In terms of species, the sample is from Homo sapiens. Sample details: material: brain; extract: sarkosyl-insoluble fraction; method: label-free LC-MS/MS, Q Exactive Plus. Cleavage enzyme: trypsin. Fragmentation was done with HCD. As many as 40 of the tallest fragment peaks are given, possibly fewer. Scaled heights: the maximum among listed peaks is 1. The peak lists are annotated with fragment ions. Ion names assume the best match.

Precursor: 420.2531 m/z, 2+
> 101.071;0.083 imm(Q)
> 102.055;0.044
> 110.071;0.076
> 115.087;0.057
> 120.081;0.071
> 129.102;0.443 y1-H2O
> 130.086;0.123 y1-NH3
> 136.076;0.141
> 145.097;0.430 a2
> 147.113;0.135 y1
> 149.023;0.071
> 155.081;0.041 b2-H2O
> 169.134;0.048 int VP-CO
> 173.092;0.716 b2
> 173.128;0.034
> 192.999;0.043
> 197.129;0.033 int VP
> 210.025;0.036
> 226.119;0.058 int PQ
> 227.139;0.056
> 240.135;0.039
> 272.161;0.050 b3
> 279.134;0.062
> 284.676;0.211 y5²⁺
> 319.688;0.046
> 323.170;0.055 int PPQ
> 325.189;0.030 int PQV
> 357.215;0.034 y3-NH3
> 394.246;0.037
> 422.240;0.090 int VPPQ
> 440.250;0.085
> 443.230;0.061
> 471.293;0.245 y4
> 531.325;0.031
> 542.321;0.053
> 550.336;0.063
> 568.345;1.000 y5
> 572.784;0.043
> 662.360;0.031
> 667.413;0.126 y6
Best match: TAVPPQVK - high, 99%
PTMs: none
Formula: C38H66N10O11
Calculated mass: 838.4913 Da
Precursor error: +0.5 ppm
Bond coverage: 4 of 7
Species: Homo sapiens
Order not shown by the fragments: T1-A2, P5-V7